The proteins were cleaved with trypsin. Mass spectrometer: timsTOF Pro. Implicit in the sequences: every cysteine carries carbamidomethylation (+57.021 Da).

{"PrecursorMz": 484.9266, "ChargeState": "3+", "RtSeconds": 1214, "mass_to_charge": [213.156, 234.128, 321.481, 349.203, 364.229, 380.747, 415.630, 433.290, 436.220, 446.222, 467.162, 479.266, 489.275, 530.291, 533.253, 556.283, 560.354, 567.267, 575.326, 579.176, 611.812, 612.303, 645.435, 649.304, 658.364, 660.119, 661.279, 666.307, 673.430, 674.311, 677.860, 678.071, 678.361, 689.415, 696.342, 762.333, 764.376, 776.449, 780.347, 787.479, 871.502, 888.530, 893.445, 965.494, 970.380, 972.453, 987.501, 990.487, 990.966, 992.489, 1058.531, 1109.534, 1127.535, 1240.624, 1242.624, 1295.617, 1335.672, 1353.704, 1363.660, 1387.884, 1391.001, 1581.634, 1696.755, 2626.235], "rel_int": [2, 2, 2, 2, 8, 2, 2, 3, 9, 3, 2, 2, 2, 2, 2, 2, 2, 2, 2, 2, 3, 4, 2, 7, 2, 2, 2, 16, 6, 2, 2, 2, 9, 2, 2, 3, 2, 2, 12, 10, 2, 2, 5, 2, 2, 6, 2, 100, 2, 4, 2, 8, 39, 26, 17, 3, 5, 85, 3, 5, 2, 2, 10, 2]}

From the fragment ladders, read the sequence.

Charge 3+ and m/z 484.9266 put the neutral mass of the precursor at 1451.758 Da.

y-ion series, C-terminus onward, starting at 19.018 (water plus a proton):
y ion 436.220: +417.202 = an unassigned stretch
y ion 666.307: +230.087 = a mass that would fit E + T
y ion 780.347: +114.040 = N
y ion 893.445: +113.098 = L/I
y ion 990.487: +97.042 = P
y ion 1127.535: +137.048 = H
y ion 1240.624: +113.089 = L/I
y ion 1353.704: +113.080 = L/I
From the last y ion to the intact peptide (MH+): 99.06 = V

b ions read from the N-terminal end; the starting point is a proton (1.007):
b2 213.156: +212.149 = a mass that would fit L/I + V
b ion 560.354: +347.198 = an unassigned stretch
b ion 673.430: +113.076 = L/I
b ion 787.479: +114.049 = N
b ion 888.530: +101.051 = T

Joining the ladders at b 888.530 and y 436.220: 129.02 = E

So far the sequence reads VLLHPLNTE{417.202}, with masses in place of the unread parts. Leu and Ile weigh the same, so both are written L.

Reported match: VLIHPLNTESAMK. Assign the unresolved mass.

417.202 Da is SAMK, whose residues add up to 417.205.
The whole peptide comes to 1451.781 Da, against 1451.758 measured.

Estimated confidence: 0.99
Ions assigned: {"b2": 213.156, "LIH internal": 364.229, "y4": 436.220, "p-17^3+": 479.266, "b5": 560.354, "y11-18^2+": 611.812, "y11-17^2+": 612.303, "a6": 645.435, "y6": 666.307, "b6": 673.430, "y7-18": 762.333, "y7": 780.347, "b7": 787.479, "b8-17": 871.502, "b8": 888.530, "y8": 893.445, "y9": 990.487, "y10-18": 1109.534, "y10": 1127.535, "y11": 1240.624, "y12-18": 1335.672, "y12": 1353.704}